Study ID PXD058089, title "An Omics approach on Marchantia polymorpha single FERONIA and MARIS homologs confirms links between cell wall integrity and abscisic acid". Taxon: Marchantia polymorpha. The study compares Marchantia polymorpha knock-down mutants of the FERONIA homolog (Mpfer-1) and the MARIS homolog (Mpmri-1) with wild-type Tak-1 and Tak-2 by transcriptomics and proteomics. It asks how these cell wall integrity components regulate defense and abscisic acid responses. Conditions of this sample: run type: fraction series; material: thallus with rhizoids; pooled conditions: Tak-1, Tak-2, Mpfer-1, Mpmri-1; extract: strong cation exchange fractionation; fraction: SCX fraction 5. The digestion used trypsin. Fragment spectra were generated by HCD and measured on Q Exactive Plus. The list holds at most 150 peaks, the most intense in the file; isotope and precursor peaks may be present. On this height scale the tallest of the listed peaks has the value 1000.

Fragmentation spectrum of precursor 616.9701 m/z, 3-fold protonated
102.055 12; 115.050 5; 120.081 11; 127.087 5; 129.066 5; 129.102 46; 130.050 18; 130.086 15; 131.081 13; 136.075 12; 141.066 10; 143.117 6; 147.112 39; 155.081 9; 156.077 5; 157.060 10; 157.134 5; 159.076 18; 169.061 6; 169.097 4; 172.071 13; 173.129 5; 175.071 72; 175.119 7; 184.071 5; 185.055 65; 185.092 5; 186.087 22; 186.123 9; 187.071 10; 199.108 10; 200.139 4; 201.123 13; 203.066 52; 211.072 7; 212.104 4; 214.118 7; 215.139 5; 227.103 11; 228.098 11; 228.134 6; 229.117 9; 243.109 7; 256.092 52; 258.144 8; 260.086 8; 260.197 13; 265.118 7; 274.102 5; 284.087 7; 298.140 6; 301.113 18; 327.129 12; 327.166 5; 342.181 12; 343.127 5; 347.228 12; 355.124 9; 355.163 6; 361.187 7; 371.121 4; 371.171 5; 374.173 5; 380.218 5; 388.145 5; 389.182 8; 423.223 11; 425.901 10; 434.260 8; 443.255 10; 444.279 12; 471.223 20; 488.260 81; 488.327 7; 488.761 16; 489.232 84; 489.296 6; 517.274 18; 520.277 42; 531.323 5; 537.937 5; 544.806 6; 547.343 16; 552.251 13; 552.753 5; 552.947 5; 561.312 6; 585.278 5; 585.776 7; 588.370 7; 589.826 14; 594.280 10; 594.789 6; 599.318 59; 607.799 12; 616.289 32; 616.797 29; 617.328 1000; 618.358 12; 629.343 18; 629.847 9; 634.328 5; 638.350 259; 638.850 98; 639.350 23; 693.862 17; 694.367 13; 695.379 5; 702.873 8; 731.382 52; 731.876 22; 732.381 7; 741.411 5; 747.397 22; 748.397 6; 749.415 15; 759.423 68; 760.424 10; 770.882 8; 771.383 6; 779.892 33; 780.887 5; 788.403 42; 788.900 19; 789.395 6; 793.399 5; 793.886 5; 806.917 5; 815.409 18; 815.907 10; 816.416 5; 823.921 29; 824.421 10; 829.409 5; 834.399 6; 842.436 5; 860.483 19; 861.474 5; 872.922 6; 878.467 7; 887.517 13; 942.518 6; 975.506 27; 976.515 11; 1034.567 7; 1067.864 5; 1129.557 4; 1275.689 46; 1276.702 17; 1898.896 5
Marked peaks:
y_1 147.112
y_2 260.197
y_3 347.228
y_4 434.260
y_5 547.343
y_7 759.423
y_7(2+) 380.218
y_8 887.517
y_10(2+) 561.312
y_11(2+) 589.826
y_12 1275.689
y_12(2+) 638.350
y_13(2+) 702.873
y_14(2+) 731.382
y_15(2+) 788.403
y_16(2+) 823.921
b_2 203.066
b_3 274.102
b_4 388.145
y_1-18 129.102
y_1-17 130.086
y_7-18 741.411
y_12-18(2+) 629.343
y_13-18(2+) 693.862
y_15-17(2+) 779.892
y_16-17(2+) 815.409
b_2-18 185.055
b_3-18 256.092
b_4-17 371.121
a_2 175.071
PG-28 internal 127.087
SA-28 internal 131.081
SA-18 internal 141.066
PG internal 155.081
SA internal 159.076
GE-18 internal 169.061
NG internal 172.071
IS-28 internal 173.129
AN internal 186.087
GE internal 187.071
EP-28 internal 199.108
IS internal 201.123
EP internal 227.103
DI internal 229.117
ANG internal 243.109
NGE internal 301.113
PGSF internal 389.182
PGSFK internal 517.274
Imm-E 102.055
Imm-F 120.081
y_12-18(2+) M+1 629.847
y_12(2+) M+1 638.850
y_12(2+) M+2 639.350
y_13-18(2+) M+1 694.367
y_7 M+1 760.424
y_15(2+) M+1 788.900
y_15(2+) M+2 789.395
y_16-17(2+) M+1 815.907
y_16(2+) M+1 824.421
y_12 M+1 1276.702
Top candidate: DSANGEPGSFKPDISSLK
Probability correct: 99%
Formula: C79H125N21O30; Monoisotopic mass: 1847.8901 Da; Share of listed intensity explained: 43%; Protein match: Amine oxidase domain-containing protein (AXG93_4034s1080, A0A176WQ61); Residues: 116-133; Taxon: Marchantia polymorpha